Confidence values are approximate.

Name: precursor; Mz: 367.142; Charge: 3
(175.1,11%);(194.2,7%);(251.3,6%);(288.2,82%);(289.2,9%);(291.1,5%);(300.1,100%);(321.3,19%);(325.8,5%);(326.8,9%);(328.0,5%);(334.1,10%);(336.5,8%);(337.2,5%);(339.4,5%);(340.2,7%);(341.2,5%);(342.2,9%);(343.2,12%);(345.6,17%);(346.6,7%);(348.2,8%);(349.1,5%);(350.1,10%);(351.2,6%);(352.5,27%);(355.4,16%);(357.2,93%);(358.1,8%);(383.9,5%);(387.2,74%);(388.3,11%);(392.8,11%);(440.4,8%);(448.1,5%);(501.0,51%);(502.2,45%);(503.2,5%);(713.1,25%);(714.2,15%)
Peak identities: 300.1 is y5²⁺, 357.2 is b6²⁺, 288.2 is y2, 387.2 is y3, 501.0 is b4, 713.1 is b6, 714.2 is b6 M+1, 388.3 is y3 M+1, 175.1 is y1, 348.2 is b6-H2O²⁺, 194.2 is y3²⁺, 251.3 is b4²⁺
Match: M(ox)QGDPDVLR + an iron(III) ion in place of three protons (+52.911 Da) (site open)
Chance of being right: 90%
Organism: Mycobacterium tuberculosis; Observed mass: 1098.404 Da

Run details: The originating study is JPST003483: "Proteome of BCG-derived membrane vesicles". Species: Mycobacterium tuberculosis variant bovis BCG. Recorded for this sample: strain: BCG; material: membrane vesicles; extract: SDS-PAGE in-gel tryptic digest. The peptides come from proteins digested with trypsin. Acquired on LTQ Orbitrap Velos Pro. Fragment tolerance: 0.5 m/z.